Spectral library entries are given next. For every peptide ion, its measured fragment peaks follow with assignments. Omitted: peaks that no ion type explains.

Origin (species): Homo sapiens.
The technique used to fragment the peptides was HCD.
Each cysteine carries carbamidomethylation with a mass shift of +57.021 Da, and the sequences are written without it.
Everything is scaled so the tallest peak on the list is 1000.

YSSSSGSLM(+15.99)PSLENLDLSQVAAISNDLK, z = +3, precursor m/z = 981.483
129.102 40 y1-H2O
130.086 38 y1-NH3
136.076 88 immonium Y
147.113 66 y1
200.139 42 NL-CO internal
201.123 85 SL internal
216.098 107 SQ internal
223.107 43 a2
228.134 57 NL internal
229.118 41 LD internal
244.092 39 EN internal
251.102 54 b2
260.197 161 y2
315.167 47 SQV internal
317.109 146 SND internal
320.125 53 b3-H2O
343.161 56 NLD internal
375.223 71 y3
427.219 117 PSLE internal
430.193 83 ISND internal
489.267 170 y4
541.262 141 PSLEN internal
558.290 43 y5-H2O
559.270 39 y5-NH3
576.298 731 y5
654.346 146 PSLENL internal
689.384 308 y6
760.418 480 y7
831.456 1000 y8
852.370 102 b9-CH4SO
898.358 176 b9-H2O
916.375 315 b9
930.524 417 y9
1014.035 78 y19²⁺
1041.556 73 y10-NH3
1058.584 158 y10
1128.594 50 y11-NH3
1145.616 356 y11
1258.702 102 y12
1373.728 163 y13
1684.742 38 b16
Confidence: firm, 99%